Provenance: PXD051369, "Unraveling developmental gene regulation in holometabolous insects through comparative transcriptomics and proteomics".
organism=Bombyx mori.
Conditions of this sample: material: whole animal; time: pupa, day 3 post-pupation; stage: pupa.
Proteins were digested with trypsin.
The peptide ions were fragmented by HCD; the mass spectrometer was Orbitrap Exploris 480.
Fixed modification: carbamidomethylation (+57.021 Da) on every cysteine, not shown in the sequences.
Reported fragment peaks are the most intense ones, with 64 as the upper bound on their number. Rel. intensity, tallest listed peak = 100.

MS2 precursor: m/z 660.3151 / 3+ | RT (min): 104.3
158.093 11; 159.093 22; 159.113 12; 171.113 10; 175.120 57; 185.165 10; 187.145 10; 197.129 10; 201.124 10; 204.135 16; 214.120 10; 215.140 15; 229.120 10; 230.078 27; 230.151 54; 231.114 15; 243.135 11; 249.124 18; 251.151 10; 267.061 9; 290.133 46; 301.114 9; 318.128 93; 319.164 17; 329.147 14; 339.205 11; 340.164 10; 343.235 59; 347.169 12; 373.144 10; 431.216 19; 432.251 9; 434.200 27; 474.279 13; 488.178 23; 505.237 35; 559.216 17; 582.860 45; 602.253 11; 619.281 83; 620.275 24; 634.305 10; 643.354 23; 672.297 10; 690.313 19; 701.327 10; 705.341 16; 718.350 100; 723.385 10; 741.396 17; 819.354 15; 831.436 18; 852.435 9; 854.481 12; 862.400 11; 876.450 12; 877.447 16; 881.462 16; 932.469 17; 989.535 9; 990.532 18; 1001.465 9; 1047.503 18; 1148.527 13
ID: EFNDALELDTIVNASGDR
ID confidence: almost certain
Modified residues: none | Molecular formula: C83H131N23O33 | Precursor mass error: -2.3 ppm | Backbone bonds with an ion: 10 of 17 | Source protein: 30K protein 7 (693043, H9B440) | Protein positions: 224-241 | Organism: Bombyx mori | Order taken from the database: E1-L6, D9-T10, G16-D17
Matched peaks: y7 = 718.350, y6 = 619.281, y1 = 175.120, y5 = 505.237, y4 = 434.200, b4-H2O = 488.178, b6 = 690.313, a2 = 249.124, y8 = 831.436, y10 = 1047.503, b5-H2O = 559.216, b7 = 819.354, b10 = 1148.527, y3 = 347.169, y1-NH3 = 158.093, y6-NH3 = 602.253, y7-NH3 = 701.327, b6-H2O = 672.297, NDA internal = 301.114